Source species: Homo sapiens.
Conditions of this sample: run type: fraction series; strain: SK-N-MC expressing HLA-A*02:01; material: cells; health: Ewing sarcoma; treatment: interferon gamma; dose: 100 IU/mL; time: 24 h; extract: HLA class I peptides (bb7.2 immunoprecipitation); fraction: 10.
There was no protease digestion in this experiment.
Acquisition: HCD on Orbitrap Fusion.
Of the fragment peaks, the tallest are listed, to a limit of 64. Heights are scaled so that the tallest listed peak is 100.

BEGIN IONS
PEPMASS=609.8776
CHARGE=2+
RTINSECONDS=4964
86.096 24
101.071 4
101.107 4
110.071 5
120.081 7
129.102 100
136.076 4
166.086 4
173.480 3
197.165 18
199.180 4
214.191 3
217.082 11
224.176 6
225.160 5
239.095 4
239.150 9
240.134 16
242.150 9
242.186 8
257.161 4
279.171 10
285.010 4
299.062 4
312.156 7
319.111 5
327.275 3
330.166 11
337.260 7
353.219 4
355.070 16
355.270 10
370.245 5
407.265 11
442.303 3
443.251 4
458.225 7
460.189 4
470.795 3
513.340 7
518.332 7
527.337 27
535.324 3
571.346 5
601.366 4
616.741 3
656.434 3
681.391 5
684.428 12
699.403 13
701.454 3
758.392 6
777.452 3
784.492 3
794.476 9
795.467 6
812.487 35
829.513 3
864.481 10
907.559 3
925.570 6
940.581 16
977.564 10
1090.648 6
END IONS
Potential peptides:
1. KLISELQKLF: high, 99%
Modified residues: none; Formula: C58H99N13O15; Monoisotopic mass: 1217.7384 Da; Error: +1.9 ppm; Intensity explained: 57%; Cleavages seen: 9 of 9; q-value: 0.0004; Neutral mass: 1217.741 Da; Stretches of unproven order: none
What each peak is: 86.096: immonium L/I | 101.071: immonium Q | 101.107: a1+ | 120.081: immonium F | 166.086: y1+ | 214.191: a2+ | 217.082: internal SE | 224.176: b2-H2O+ | 225.160: b2-NH3+ | 242.150: internal LQ | 242.186: b2+ | 257.161: internal QK | 279.171: y2+ | 312.156: internal ISE-H2O | 327.275: a3+ | 330.166: internal ISE | 337.260: b3-H2O+ | 355.270: b3+ | 370.245: internal LQK | 407.265: y3+ | 442.303: b4+ | 443.251: internal LISE | 458.225: internal SELQ | 470.795: b8++ | 518.332: b9-H2O++ | 527.337: b9++ | 535.324: y4+ | 571.346: b5+ | 601.366: parent-NH3++ | 656.434: a6+ | 684.428: b6+ | 777.452: y6+ | 784.492: a7+ | 794.476: b7-H2O+ | 795.467: b7-NH3+ | 812.487: b7+ | 864.481: y7+ | 940.581: b8+ | 977.564: y8+ | 1090.648: y9+